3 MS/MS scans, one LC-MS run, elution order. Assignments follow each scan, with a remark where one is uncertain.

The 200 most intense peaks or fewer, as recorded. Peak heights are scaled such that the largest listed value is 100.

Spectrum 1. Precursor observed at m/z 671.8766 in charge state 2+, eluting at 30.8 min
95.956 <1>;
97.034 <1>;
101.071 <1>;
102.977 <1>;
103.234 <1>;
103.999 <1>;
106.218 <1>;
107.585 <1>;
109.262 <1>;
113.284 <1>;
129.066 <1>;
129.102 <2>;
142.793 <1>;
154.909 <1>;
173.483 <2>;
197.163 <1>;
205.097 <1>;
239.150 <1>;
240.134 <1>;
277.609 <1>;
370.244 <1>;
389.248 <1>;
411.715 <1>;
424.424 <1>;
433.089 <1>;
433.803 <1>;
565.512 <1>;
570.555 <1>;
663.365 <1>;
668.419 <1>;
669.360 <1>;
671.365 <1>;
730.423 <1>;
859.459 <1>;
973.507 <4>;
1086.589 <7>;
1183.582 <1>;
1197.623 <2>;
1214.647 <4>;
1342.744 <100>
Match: KQLNENQVRTL (firm, 99%)
Fragment annotation: precursor 1342.744, y9 1086.589, y10 1214.647, y8 973.507, y10-NH3 1197.623, precursor-NH3²⁺ 663.365, y7 859.459, y6 730.423, b2-NH3 240.134, y3 389.248, b2-H2O 239.150, b3 370.244, immonium Q 101.071

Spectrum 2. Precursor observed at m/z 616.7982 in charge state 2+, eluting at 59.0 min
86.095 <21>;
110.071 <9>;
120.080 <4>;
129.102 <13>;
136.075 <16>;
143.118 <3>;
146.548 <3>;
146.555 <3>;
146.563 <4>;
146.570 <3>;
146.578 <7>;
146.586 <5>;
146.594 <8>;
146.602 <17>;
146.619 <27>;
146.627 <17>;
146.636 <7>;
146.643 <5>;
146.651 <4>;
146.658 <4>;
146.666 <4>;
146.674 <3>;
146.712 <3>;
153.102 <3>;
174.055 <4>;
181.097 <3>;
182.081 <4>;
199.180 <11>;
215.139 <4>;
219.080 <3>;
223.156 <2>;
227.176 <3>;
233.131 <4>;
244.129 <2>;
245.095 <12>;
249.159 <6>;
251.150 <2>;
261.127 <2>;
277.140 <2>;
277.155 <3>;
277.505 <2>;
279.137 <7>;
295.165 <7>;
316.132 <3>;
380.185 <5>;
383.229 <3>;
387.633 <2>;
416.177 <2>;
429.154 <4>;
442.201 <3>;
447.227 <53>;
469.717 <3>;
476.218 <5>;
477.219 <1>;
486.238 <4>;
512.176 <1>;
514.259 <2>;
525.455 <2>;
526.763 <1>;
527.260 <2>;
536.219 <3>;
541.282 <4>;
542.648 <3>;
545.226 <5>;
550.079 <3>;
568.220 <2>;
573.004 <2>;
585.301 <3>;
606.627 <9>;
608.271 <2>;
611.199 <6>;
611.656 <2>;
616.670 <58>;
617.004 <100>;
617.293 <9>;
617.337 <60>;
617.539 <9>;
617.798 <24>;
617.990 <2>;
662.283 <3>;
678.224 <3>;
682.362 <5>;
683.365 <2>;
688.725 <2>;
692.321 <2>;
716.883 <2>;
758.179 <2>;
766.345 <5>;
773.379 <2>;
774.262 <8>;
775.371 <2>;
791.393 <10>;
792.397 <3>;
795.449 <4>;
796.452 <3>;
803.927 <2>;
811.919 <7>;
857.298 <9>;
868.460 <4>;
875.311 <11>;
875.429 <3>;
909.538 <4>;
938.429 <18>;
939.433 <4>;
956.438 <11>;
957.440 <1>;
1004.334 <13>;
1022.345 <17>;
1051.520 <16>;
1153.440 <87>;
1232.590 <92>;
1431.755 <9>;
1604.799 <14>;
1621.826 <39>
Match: YLKDGDVM[+15.9949]LY (good, 85%); something else (speculative, 15%)
Fragment annotation: precursor 1232.590, immonium L/I 86.095, b8 938.429, immonium Y 136.075, b9 1051.520, y8 956.438, b7 791.393, y2 295.165, a2 249.159, y1 182.081, b8 M+1 939.433, b8²⁺ 469.717, b2 277.155, y3 442.201, b7 M+1 792.397, b6 692.321, b7-H2O 773.379, y8 M+1 957.440

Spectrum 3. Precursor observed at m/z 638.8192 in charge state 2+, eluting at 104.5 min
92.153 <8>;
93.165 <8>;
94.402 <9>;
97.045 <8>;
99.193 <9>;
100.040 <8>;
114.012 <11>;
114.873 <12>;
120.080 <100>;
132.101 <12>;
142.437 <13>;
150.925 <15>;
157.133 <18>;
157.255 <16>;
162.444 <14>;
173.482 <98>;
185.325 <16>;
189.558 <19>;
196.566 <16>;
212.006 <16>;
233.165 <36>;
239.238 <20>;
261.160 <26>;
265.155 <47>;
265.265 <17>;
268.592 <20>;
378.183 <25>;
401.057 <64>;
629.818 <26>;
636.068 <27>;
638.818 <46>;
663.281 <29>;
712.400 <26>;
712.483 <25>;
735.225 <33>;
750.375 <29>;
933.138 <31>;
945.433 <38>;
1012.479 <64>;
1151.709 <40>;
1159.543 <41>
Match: FLAPTSM[+15.9949]FTFV (fair, 65%); something else (speculative, 35%)
Fragment annotation: immonium F 120.080, b9 1012.479, y2 265.155, precursor²⁺ 638.818, b10 1159.543, y8 945.433, a2 233.165, precursor-H2O²⁺ 629.818, b2 261.160

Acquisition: Organism(s): Homo sapiens. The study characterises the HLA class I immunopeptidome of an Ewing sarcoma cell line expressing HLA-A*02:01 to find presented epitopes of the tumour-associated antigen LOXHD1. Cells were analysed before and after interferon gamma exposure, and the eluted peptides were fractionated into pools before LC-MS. Sample conditions: run type: fraction series; strain: SK-N-MC expressing HLA-A*02:01; material: cells; health: Ewing sarcoma; treatment: untreated; extract: HLA class I peptides (bb7.2 immunoprecipitation); fraction: 3. No enzymatic digestion preceded the measurement of these peptides. Mass spectrometer used: Orbitrap Fusion.